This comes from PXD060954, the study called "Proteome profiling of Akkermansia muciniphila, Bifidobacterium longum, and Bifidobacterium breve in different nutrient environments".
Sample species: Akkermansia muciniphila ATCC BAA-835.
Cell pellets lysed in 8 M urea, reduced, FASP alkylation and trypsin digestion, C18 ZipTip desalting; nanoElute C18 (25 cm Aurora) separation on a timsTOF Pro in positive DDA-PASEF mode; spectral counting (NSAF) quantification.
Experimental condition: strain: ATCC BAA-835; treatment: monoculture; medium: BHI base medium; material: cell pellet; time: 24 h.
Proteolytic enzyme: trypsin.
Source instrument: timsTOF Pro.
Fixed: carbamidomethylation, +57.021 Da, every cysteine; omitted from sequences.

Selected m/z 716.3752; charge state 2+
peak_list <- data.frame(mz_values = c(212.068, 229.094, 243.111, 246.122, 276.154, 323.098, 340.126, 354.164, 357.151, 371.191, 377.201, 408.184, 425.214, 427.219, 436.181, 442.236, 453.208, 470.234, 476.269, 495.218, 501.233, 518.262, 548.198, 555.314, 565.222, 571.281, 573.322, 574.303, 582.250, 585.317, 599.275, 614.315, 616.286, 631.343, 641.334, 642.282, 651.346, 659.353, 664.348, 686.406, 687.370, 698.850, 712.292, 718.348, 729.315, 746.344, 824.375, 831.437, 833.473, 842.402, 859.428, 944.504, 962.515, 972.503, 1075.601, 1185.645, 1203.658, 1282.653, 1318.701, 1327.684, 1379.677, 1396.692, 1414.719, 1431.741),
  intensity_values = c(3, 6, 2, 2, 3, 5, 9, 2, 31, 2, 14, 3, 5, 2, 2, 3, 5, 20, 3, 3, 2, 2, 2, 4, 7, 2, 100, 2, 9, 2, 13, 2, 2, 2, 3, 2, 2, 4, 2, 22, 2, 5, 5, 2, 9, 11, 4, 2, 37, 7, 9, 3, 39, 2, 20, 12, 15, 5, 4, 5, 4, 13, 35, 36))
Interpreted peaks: 276.15 [y2 +EK], 377.20 [y3 +T], 476.27 [y4 +V], 573.32 [y5 +P], 686.41 [y6 +I], 833.47 [y7 +F], 962.52 [y8 +E], 1075.60 [y9 +L], 1203.66 [y10 +Q], 659.35 [y11++ +N], 229.09 [b2 +NN], 357.15 [b3 +Q], 470.23 [b4 +L], 599.28 [b5 +E], 746.34 [b6 +F], 859.43 [b7 +I], 555.31 [y5-H2O], 944.50 [y8-H2O], 1185.65 [y10-H2O], 212.07 [b2-NH3], 340.13 [b3-NH3], 453.21 [b4-NH3], 582.25 [b5-NH3], 729.32 [b6-NH3], 842.40 [b7-NH3], 442.24 [a4], 571.28 [a5], 718.35 [a6], 831.44 [a7], 1431.74 [precursor], 371.19 [int QLE], 427.22 [int PVTE], 518.26 [int QLEF]
Proposed peptide: NNQLEFIPVTEK
Confidence: 0.99
Close rivals: none close
Formula: C64H102N16O21
Calculated mass: 1430.7405 Da
Error: -3.3 ppm
Cleavages seen: 10 of 11
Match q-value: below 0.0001
From protein: Uncharacterized protein (Amuc_1144, B2UR85)
Position in protein: 101-112
Organism: Akkermansia muciniphila
Measured neutral mass: 1430.736 Da
Residues whose order the peaks leave open: E11-K12